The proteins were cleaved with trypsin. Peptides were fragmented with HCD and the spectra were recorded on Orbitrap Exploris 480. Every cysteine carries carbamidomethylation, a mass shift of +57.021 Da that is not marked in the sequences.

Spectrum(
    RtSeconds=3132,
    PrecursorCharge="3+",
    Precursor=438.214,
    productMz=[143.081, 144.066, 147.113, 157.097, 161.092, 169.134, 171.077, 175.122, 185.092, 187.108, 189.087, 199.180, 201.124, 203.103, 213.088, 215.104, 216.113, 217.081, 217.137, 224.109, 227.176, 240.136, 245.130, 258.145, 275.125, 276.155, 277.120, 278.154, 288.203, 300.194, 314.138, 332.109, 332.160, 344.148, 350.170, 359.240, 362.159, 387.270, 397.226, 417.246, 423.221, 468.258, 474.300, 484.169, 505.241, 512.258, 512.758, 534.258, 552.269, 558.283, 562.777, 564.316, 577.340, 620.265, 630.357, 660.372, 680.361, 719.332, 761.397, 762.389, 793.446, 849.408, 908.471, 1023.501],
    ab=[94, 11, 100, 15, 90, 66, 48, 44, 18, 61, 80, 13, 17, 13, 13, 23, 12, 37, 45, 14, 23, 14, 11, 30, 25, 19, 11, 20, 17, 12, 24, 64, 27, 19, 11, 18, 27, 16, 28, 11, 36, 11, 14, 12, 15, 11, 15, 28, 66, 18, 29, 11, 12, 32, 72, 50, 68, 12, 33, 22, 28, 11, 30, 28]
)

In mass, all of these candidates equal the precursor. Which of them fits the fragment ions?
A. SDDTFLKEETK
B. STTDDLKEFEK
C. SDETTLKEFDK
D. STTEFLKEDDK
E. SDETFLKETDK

Choose B, STTDDLKEFEK. Matches among the b and y ions: 1 for A, 12 for B, 2 for C, 5 for D and 2 for E.

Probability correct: 99%
Fragment ions: 147.113 = y1; 161.092 = a2; 189.087 = b2; 680.361 = y5; 552.269 = y4; 332.109 = TDD internal; 171.077 = b2-H2O; 423.221 = y3; 258.145 = y2-H2O; 908.471 = y7; 562.777 = y9++; 793.446 = y6; 534.258 = y4-H2O; 397.226 = y6++; 1023.501 = y8; 276.155 = y2; 344.148 = DDL internal; 512.258 = y8++